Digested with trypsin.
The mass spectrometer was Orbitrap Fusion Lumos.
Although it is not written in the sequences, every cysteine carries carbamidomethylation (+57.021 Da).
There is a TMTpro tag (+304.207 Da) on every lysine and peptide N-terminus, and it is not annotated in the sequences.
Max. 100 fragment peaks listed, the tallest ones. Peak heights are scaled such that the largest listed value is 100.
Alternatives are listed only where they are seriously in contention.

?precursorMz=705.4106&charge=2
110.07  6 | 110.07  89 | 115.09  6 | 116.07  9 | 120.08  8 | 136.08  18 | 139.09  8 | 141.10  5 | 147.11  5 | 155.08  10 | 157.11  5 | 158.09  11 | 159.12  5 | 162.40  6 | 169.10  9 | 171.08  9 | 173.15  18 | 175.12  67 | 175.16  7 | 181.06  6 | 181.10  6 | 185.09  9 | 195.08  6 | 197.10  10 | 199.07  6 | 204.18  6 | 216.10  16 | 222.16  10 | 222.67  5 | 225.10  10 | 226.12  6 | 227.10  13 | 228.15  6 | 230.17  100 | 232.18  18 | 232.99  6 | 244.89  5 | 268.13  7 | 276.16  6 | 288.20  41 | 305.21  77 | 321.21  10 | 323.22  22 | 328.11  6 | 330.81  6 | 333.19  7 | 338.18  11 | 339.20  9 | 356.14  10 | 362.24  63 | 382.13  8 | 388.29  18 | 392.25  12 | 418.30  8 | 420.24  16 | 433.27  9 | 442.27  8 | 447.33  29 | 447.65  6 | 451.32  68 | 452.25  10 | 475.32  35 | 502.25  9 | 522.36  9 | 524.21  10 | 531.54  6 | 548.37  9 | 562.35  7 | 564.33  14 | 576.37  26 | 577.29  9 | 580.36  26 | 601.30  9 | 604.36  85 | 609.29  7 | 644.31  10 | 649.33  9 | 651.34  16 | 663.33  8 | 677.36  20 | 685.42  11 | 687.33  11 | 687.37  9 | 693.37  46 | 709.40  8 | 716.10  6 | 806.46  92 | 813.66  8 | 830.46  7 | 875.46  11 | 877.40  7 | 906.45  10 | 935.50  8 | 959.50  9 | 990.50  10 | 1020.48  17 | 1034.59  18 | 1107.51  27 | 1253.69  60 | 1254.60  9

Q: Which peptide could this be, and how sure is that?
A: GLEPEEK
Estimated confidence: confident, 99%
Alternatives: none

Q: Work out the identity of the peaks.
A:
m/z 451.32: y_1
m/z 580.36: y_2
m/z 709.40: y_3
m/z 806.46: y_4
m/z 935.50: y_5
m/z 362.24: b_1
m/z 475.32: b_2
m/z 604.36: b_3
m/z 830.46: b_5
m/z 959.50: b_6
m/z 562.35: y_2-H2O
m/z 447.33: a_2
m/z 576.37: a_3
m/z 356.14: internal EPE
m/z 305.21: tag ion

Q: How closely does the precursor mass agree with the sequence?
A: Taking 705.4102 as the calculated m/z, the error equals +0.5 ppm.

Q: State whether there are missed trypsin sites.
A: No missed cleavages.

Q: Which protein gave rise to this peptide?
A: IgE-binding protein (Iap, P03975), residues 68 to 74; the same sequence is also encoded elsewhere (other genes: 10).